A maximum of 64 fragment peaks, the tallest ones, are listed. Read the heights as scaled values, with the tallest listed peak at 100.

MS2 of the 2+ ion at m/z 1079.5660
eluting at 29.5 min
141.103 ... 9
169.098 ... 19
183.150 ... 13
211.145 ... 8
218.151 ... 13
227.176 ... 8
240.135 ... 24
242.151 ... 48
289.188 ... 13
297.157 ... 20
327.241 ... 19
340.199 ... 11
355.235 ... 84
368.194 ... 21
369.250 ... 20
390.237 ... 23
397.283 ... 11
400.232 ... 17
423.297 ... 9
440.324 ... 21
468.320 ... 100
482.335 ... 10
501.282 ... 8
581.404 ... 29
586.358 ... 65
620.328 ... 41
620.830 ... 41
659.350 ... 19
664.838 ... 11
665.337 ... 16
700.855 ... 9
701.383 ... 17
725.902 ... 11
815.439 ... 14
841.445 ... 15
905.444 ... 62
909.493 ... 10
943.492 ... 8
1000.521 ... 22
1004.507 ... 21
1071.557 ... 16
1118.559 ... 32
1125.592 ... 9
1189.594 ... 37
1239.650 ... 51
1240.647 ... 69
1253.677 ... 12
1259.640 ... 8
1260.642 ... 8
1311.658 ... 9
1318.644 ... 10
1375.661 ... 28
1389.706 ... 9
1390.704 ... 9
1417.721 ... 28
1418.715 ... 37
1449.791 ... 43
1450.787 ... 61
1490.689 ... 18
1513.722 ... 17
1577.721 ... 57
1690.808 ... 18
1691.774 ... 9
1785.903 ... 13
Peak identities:
y2: 218.151
IL internal: 227.176
b3: 242.151
y3: 289.188
a4: 327.241
b4: 355.235
y4: 390.237
AVIL internal: 397.283
a5: 440.324
b5: 468.320
b6: 581.404
y6: 586.358
y7: 701.383
y9-CH4SO: 841.445
y9: 905.444
y10: 1004.507
y11: 1118.559
y12-CH4SO: 1125.592
y12: 1189.594
b13: 1253.677
y14-CH4SO: 1311.658
y13: 1318.644
y14: 1375.661
y15: 1490.689
y16-CH4SO: 1513.722
y16: 1577.721
y17: 1690.808
Putative peptide: AAVILISDGEANVGM[Oxidation]DPVTAAK, probability 99%
Modified residues: oxidation on M15
Calculated monoisotopic mass: 2157.0987 Da
Error: +8.7 ppm
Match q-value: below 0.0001
Protein match: OmpA family protein (DVU_1422, Q72C62)
Taxon: Nitratidesulfovibrio vulgaris
Residues whose order the peaks leave open: A1-V3, G14-M15, P17-V18, A21-K22
Likely also present: LAGDLGSRFEAAASAPAAGAPLPAAGGAGVSATPRQ, 3+, precursor 1078.57. Ions: y3 400.232, y4 501.282, y6 659.350, y8 815.439, y11 1000.521, y12 1071.557, y14 1239.650, b13 1259.640, b15 1417.721, y16 1449.791

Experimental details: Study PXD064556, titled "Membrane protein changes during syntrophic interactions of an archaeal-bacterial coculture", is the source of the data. The study's record names Nitratidesulfovibrio vulgaris str. Hildenborough and Methanococcus maripaludis S2. Sample conditions: material: whole cells; medium: CCMA medium, anaerobic, 37 °C; time: stationary phase. Proteolysis: trypsin. For these measurements the instrument was Orbitrap Exploris 480 and fragmentation was done by HCD.